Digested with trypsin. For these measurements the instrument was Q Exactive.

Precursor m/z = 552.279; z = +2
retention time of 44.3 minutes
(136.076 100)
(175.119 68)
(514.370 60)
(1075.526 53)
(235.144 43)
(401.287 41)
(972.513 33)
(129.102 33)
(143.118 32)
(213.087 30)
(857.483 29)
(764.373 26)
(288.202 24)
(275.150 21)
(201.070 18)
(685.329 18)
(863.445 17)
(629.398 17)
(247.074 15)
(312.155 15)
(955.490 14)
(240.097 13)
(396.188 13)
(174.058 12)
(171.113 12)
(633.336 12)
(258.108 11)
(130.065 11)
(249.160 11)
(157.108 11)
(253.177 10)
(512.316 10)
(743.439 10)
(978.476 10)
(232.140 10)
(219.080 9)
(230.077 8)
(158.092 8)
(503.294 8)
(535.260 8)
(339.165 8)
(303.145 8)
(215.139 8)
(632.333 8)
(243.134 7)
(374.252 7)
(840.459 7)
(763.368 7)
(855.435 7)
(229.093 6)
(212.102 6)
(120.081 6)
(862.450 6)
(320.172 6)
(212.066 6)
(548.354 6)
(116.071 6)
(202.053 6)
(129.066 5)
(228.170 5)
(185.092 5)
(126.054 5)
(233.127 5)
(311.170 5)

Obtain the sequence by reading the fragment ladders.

The precursor, m/z 552.279 with charge state 2+, has neutral mass 1102.543 Da.

Here is the y series, read from the C-terminus and starting from water plus a proton (19.018):
y1 175.119: +156.101 = R
y2 288.202: +113.083 = L/I
y3 401.287: +113.085 = L/I
y4 514.370: +113.083 = L/I
y5 629.398: +115.028 = D
y6 743.439: +114.041 = N
y7 857.483: +114.044 = N
y8 972.513: +115.030 = D
From the last y ion up to MH+: 131.04 = M

Matched to MDNNDILIR, 1102.544 Da calc. The masses do not tell L from I, so that choice is not read from the ladders.

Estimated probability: 99%
Ion assignments: 157.108 is y1-H2O, 158.092 is y1-NH3, 175.119 is y1, 219.080 is a2, 247.074 is b2, 288.202 is y2, 401.287 is y3, 514.370 is y4, 629.398 is y5, 743.439 is y6, 840.459 is y7-NH3, 857.483 is y7, 955.490 is y8-NH3, 972.513 is y8
Probable second peptide in the scan: VYISDPDVMEEAKR, 3+, precursor 551.27. Ions: 374.252 is y3, 503.294 is y4, 632.333 is y5, 862.450 is y7